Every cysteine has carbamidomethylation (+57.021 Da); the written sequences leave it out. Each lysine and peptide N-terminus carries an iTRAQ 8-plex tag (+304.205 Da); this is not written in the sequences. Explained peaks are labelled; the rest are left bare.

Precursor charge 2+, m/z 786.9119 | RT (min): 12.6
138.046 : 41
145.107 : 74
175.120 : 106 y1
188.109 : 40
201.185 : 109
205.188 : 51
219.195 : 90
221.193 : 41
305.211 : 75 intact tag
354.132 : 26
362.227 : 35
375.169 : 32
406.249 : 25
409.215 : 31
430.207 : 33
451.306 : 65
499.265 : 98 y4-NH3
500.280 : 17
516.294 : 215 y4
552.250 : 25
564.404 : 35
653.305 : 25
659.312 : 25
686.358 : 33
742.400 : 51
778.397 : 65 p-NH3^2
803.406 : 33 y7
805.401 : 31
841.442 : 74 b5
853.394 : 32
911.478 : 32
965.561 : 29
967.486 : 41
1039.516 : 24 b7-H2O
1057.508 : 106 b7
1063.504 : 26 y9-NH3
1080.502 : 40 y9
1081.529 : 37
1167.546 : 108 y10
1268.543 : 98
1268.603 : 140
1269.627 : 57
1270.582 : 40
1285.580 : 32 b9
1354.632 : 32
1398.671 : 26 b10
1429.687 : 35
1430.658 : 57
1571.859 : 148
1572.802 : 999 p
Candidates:
1. TSNYASEPMLR - confident
Modified residues: only the fixed ones; Mass error: +10.9 ppm; Explained intensity: 54%; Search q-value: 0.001; From protein: Protein argonaute (Ahy_A07g031552, A0A445C479); Protein's organism: Arachis hypogaea; Precursor neutral mass: 1571.809 Da; Order not fixed by the main ion series: N3-Y4, S6-E7, P8-M9

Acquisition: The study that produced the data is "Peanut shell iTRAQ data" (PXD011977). Biological source: Arachis hypogaea. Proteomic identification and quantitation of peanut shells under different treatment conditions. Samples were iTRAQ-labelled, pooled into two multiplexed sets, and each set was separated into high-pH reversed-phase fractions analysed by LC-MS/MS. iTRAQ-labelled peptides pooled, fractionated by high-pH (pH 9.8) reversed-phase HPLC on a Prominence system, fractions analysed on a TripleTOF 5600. Sample conditions: run type: fraction series; material: shell; extract: high-pH reversed-phase peptide fraction; itraq channels: mixed treatment conditions. Digestion was done with trypsin. Mass spectrometer used: TripleTOF 5600.